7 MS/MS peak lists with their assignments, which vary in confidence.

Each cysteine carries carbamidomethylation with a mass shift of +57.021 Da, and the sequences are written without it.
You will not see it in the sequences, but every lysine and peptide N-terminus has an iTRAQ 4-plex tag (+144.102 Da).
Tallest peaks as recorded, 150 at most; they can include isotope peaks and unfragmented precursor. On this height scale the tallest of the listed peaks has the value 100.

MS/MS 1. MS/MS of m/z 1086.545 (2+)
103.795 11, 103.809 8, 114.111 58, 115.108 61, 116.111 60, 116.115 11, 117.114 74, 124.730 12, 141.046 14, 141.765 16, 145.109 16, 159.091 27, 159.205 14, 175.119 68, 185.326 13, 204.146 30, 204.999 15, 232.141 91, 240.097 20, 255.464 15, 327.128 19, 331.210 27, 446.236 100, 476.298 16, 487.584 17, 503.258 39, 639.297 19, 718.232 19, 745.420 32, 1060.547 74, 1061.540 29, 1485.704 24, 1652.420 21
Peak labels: none
Best match: unassigned

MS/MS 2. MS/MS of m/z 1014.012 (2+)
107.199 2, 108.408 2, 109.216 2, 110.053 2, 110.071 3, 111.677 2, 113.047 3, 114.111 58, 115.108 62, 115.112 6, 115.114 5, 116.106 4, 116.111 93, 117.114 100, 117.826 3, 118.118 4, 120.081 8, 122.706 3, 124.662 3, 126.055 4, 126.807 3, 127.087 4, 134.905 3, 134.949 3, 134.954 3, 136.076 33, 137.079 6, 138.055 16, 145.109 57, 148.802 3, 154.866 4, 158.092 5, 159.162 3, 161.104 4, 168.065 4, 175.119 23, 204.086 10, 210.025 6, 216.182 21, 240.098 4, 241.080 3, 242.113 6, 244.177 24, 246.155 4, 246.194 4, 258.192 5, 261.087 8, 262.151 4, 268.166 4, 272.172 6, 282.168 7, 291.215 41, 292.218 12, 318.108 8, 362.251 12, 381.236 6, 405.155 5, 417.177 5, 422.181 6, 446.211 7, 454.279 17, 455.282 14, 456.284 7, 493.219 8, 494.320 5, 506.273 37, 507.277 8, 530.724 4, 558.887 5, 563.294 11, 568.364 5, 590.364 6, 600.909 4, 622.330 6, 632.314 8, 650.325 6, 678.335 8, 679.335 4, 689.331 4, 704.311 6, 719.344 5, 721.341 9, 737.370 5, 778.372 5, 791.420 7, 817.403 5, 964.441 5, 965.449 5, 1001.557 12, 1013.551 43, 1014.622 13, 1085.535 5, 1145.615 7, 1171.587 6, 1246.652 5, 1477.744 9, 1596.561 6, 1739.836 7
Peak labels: none
Best match: unidentified

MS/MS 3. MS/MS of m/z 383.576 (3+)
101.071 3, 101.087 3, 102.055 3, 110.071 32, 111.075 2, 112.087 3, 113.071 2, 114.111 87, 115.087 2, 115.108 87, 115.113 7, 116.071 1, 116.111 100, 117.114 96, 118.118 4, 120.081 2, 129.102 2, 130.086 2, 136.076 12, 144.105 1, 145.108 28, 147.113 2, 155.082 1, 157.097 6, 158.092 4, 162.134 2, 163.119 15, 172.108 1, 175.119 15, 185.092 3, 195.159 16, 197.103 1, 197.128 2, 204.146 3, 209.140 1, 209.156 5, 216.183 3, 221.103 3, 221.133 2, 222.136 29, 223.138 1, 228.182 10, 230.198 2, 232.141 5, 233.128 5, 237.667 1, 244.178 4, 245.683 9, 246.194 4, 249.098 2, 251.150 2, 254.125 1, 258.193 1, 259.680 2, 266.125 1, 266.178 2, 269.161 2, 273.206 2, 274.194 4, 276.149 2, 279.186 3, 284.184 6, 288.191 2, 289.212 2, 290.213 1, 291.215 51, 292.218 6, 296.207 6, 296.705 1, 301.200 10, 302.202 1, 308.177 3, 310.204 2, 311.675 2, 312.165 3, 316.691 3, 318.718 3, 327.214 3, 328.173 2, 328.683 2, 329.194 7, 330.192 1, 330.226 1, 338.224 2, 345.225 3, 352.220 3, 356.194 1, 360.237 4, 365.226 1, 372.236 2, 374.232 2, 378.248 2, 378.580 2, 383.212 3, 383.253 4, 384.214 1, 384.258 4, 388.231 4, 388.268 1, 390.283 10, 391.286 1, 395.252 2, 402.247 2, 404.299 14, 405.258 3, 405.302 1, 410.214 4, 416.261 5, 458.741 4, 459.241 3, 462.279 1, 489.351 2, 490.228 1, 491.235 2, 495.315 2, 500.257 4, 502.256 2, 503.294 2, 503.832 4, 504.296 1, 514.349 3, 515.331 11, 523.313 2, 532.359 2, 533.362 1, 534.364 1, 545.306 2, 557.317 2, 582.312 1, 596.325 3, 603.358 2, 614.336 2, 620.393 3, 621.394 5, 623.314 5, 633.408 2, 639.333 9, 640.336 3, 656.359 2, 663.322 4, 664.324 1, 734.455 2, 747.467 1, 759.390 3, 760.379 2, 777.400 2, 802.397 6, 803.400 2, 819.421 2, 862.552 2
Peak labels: none
Best match: no peptide assigned

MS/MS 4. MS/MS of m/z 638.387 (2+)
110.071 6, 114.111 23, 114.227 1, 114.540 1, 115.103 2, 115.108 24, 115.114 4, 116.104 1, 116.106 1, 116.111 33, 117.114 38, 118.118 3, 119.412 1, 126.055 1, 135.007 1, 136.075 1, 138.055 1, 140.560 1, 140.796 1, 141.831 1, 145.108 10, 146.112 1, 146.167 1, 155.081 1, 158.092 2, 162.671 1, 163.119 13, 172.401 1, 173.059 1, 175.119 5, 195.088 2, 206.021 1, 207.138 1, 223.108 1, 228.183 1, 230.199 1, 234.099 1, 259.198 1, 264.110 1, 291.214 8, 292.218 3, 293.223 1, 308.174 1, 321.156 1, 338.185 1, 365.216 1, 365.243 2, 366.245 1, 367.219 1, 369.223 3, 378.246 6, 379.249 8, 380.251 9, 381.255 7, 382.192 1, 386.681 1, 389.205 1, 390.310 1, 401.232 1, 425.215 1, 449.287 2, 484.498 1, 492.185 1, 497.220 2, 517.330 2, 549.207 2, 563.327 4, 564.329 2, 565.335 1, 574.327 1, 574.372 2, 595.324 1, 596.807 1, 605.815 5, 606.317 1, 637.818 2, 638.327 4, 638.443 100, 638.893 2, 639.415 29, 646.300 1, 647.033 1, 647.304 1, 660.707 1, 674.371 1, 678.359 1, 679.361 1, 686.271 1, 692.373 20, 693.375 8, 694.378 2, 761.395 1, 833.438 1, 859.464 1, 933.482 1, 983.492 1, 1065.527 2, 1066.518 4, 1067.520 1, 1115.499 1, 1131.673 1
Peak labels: none
Best match: none found

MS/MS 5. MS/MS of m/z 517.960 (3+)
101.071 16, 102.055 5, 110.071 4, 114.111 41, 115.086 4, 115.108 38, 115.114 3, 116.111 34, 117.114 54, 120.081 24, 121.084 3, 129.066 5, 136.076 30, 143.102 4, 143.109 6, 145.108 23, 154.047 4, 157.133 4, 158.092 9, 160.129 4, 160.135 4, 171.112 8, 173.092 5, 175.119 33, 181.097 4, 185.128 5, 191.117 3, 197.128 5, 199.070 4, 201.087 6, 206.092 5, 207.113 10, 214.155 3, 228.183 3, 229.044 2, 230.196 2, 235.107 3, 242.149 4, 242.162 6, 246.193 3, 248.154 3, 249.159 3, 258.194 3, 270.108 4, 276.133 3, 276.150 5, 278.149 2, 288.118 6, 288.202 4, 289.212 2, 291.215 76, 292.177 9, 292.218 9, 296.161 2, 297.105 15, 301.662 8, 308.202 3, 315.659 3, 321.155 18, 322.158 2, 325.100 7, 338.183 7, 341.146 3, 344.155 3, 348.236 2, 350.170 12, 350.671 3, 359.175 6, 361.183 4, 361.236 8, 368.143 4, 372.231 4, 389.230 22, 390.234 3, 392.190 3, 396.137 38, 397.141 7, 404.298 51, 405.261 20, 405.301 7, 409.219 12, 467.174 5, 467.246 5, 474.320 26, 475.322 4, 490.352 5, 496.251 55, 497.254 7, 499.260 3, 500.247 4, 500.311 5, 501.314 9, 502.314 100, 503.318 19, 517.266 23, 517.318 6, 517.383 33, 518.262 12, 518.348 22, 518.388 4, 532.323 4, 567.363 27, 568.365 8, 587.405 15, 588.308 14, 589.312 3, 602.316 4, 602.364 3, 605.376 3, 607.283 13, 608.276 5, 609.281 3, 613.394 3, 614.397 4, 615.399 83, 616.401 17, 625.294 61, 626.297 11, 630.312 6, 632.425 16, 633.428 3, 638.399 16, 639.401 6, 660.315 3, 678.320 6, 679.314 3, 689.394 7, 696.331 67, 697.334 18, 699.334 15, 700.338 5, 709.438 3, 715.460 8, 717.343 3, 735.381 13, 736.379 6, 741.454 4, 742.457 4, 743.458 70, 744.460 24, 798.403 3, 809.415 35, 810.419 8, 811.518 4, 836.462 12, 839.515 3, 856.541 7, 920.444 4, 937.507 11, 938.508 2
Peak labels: none
Best match: unknown

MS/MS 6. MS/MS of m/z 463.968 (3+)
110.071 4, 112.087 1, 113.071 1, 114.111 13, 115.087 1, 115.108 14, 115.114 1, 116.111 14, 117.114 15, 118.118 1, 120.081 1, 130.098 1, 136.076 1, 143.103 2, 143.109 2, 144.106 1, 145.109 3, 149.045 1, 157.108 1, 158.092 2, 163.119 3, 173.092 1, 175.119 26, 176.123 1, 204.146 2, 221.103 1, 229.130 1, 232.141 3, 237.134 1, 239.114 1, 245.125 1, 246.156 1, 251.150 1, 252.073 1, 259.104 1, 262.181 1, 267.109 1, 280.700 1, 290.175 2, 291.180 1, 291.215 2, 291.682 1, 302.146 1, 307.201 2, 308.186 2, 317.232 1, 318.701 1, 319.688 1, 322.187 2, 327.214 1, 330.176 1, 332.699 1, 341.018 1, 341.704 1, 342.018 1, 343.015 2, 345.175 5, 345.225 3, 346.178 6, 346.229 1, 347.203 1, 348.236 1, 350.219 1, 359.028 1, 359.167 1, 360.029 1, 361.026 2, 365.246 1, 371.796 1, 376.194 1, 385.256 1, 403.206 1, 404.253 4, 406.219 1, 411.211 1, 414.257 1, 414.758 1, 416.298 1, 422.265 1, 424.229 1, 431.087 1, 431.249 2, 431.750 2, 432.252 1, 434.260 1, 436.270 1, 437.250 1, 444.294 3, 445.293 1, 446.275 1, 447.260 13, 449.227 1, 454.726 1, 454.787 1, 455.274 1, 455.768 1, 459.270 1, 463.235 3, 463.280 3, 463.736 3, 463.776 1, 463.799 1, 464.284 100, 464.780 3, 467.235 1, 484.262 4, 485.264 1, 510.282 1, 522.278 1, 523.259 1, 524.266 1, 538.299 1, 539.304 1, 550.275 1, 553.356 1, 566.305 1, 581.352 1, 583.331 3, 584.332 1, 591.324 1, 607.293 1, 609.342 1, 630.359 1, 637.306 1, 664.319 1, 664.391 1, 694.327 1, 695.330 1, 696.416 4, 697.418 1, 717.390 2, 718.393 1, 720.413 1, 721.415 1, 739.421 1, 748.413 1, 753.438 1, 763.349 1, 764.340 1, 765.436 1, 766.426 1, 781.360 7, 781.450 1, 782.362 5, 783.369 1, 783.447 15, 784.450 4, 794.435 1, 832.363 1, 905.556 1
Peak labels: none
Best match: none found

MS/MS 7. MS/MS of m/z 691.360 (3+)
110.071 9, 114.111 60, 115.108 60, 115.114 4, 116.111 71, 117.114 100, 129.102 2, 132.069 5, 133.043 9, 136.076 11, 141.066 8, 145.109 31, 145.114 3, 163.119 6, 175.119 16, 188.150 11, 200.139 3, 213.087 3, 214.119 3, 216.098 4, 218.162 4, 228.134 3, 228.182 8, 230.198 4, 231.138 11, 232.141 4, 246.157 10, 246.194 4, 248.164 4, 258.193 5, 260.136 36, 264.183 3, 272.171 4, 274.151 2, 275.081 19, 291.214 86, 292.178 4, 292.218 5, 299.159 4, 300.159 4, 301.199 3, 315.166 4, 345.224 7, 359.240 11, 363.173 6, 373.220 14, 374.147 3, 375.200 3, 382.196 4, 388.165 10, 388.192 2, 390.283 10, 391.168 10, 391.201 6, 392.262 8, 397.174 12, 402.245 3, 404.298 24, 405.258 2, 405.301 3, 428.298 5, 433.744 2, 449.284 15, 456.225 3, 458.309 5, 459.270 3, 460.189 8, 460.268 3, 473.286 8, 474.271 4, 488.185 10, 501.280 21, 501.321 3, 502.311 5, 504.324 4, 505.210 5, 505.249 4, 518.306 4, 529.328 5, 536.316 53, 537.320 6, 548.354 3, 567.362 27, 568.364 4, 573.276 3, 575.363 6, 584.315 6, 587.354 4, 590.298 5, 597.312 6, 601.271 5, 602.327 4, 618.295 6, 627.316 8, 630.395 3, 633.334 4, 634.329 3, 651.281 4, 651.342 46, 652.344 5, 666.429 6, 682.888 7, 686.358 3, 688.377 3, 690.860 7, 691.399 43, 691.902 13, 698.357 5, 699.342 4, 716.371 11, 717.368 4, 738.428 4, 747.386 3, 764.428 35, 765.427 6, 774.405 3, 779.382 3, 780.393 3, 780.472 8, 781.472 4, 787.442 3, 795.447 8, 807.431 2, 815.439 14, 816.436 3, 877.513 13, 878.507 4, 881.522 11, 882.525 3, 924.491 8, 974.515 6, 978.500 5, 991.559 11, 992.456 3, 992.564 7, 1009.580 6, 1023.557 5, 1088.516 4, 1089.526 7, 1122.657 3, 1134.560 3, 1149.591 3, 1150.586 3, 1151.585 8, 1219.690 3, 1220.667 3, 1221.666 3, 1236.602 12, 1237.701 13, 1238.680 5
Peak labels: none
Best match: unassigned

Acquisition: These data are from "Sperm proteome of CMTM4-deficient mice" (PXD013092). Sample organism: Mus musculus. Recorded for this sample: material: sperm; itraq mix: Cmtm4 knockout and wild type. Cleavage enzyme: trypsin. Run on Q Exactive.